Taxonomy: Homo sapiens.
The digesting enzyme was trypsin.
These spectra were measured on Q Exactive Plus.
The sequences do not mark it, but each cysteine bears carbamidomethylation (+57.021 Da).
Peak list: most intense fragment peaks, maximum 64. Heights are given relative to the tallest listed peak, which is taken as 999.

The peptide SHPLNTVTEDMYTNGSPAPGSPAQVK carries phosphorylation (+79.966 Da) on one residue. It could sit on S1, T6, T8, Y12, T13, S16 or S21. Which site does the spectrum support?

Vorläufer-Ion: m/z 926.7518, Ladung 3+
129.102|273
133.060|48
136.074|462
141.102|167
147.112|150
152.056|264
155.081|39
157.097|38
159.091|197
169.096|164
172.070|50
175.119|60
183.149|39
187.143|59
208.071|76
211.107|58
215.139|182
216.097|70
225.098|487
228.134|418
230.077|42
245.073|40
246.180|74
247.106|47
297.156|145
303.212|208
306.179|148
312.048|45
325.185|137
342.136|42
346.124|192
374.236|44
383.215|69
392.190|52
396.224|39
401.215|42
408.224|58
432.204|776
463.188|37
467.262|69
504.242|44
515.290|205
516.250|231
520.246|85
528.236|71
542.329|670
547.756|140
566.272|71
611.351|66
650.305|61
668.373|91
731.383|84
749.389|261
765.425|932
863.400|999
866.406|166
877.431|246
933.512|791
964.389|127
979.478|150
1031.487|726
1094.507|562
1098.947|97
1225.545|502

Placement on S21 fits y8(2+) at 432.204, y8 at 863.400 and y10 at 1031.487; placement on S16 does not. Take y8(2+) at 432.204, y8 at 863.400 and y10 at 1031.487: this evidence fits S21 and not T13. Agreement with y8(2+) at 432.204, y8 at 863.400 and y10 at 1031.487 is found for S21 but not for Y12. The site is S21, that is, SHPLNTVTEDMYTNGSPAPGS(ph)PAQVK.

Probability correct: 99%
Matched peaks: 147.112: y1 +K, 246.180: y2 +V, 374.236: y3 +Q, 542.329: y5 +PA, 863.400: y8 +PGS(ph), 432.204: y8(2+), 1031.487: y10 +PA, 516.250: y10(2+), 225.098: b2 +SH, 749.389: b7, 979.478: b9 +TE, 1094.507: b10 +D, 547.756: b10(2+), 1225.545: b11 +M, 129.102: y1-18, 611.351: y6-98, 306.179: y6-98(2+), 668.373: y7-98, 765.425: y8-98, 383.215: y8-98(2+), 933.512: y10-98, 467.262: y10-98(2+), 731.383: b7-18, 141.102: internal PA-28, 155.081: internal PG, 169.096: internal PA, 172.070: internal NG, 216.097: internal NT, 228.134: internal LN, 297.156: internal PAQ, 325.185: internal PLN, 346.124: internal TED, 396.224: internal PAQV, 136.074: immonium Y